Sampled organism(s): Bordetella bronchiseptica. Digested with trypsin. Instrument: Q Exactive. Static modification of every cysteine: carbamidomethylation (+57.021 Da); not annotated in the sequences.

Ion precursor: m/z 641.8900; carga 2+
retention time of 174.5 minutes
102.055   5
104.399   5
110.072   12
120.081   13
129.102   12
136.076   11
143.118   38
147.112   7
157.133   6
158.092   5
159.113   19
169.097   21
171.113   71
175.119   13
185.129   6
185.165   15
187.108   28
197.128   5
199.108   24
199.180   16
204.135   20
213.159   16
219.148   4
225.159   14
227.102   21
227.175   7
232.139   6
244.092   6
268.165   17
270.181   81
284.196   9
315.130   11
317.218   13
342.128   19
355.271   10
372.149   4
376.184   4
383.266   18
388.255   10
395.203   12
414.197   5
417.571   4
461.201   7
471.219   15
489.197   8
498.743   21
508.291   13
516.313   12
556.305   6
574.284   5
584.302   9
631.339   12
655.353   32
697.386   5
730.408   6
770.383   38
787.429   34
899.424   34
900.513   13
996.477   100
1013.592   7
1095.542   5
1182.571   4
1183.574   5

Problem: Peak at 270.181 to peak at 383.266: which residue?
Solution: Difference 113.085, in line with leucine or isoleucine (L/I) (residue mass 113.084).

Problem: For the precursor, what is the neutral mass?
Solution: With 1.00728 as the proton mass, (m/z − 1.00728) × 2 = 1281.765 Da.

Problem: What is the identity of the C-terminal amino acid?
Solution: That is lysine (K).

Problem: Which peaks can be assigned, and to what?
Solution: y1 +K = 147.112, y2 +G = 204.135, y3 +I = 317.218, y4 +A = 388.255, y6 +GA = 516.313, y7 +D = 631.339, y8 +V = 730.408, y9 +G = 787.429, y10 +I = 900.513, y11 +L = 1013.592, b2 +AV = 171.113, b3 +V = 270.181, b4 +L = 383.266, y1-H2O = 129.102, y2-NH3 = 187.108, a2 = 143.118, a4 = 355.271, int DGA = 244.092, int LIG = 284.196, int DGAA = 315.130

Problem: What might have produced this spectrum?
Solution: AVVLIGVDGAAIGK, probability 99%
Looks chimeric with: VSVPEDFLYGR [z=2] - y1 = 175.119, y2 = 232.139, y3 = 395.203, y5 = 655.353, y6 = 770.383, y7 = 899.424, y8 = 996.477, y9 = 1095.542, y10 = 1182.571